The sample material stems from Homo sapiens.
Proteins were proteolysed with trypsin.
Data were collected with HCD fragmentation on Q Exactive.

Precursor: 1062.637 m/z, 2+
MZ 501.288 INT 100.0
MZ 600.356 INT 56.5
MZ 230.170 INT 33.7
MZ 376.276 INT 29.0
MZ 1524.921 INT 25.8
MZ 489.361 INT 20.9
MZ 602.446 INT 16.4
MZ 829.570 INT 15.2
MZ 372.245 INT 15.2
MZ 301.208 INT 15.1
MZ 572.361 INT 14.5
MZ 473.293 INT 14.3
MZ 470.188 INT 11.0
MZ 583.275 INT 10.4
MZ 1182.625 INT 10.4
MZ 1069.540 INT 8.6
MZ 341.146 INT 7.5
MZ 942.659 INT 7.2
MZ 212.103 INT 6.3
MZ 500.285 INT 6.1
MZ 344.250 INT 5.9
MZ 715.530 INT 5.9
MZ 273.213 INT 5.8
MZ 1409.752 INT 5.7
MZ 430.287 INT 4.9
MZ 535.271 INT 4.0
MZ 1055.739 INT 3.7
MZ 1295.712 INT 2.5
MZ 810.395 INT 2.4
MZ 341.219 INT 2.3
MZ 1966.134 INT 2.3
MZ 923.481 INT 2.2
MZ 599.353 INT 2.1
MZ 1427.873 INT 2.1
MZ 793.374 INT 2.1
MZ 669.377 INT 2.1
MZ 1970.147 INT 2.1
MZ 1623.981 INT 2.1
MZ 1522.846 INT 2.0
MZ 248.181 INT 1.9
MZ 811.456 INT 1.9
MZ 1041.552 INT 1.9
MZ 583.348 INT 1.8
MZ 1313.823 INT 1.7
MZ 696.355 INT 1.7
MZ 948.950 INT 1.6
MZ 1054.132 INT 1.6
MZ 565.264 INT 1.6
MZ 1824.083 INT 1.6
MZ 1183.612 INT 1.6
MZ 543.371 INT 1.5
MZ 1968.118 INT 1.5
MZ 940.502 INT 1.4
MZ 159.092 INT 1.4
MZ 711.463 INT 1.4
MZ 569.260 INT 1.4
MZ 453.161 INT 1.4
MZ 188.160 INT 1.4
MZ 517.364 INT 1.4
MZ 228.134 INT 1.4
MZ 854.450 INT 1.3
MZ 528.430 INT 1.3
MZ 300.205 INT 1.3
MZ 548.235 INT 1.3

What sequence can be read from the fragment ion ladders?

The precursor appears at m/z 1062.637 with charge 2+; its neutral mass is 2123.259 Da.

Starting from water plus a proton (19.018), the y series reads from the C-terminus:
y1 376.276: +357.258 = K(+229.16)
y2 489.361: +113.085 = L/I
y3 602.446: +113.085 = L/I
y4 715.530: +113.084 = L/I
y5 829.570: +114.040 = N
y6 942.659: +113.089 = L/I
y7 1055.739: +113.080 = L/I
y9 1313.823: +258.084 = a mass that would fit E + E
y10 1427.873: +114.050 = N
y11 1524.921: +97.048 = P
y12 1623.981: +99.060 = V
How far from the last y ion to MH+? 500.29 = maybe D + R, after taking off the terminal +229.16; order not shown

b ladder as read from the N-terminus, with a proton (1.007) as the base:
b1 301.208: +300.201 = A with the terminal +229.16
b2 372.245: +71.037 = A
b3 501.288: +129.043 = E
b4 600.356: +99.068 = V
b6 811.456: +211.100 = maybe N + P; order not shown
b7 940.502: +129.046 = E
b8 1069.540: +129.038 = E
b9 1182.625: +113.085 = L/I
b10 1295.712: +113.087 = L/I
b11 1409.752: +114.040 = N
b12 1522.846: +113.094 = L/I
Taking water and the last b ion from MH+ leaves 583.41 = residues not identified by this step

The peptide in the match is [TMT6plex]-AAEVPNEELINLLLK[TMT6plex], at 2123.261 Da by calculation. The ladders do not distinguish L from I.

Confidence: 0.99
Annotated peaks: 501.288 is b_3+, 600.356 is b_4+, 230.170 is tag ion, 376.276 is y_1+, 1524.921 is y_11+, 489.361 is y_2+, 602.446 is y_3+, 829.570 is y_5+, 372.245 is b_2+, 301.208 is b_1+, 572.361 is a_4+, 473.293 is a_3+, 470.188 is internal-PNEE, 583.275 is internal-PNEEL, 1182.625 is b_9+, 1069.540 is b_8+, 341.146 is internal-PNE, 942.659 is y_6+, 212.103 is internal-PN, 344.250 is a_2+, 715.530 is y_4+, 273.213 is a_1+, 1409.752 is b_11+, 1055.739 is y_7+, 1295.712 is b_10+, 341.219 is internal-LIN, 923.481 is b_7-NH3+, 1427.873 is y_10+, 1623.981 is y_12+, 1522.846 is b_12+, 811.456 is b_6+, 1041.552 is a_8+, 1313.823 is y_9+, 696.355 is internal-PNEELI, 1054.132 is precursor-NH3++, 1824.083 is y_14+, 940.502 is b_7+, 228.134 is internal-IN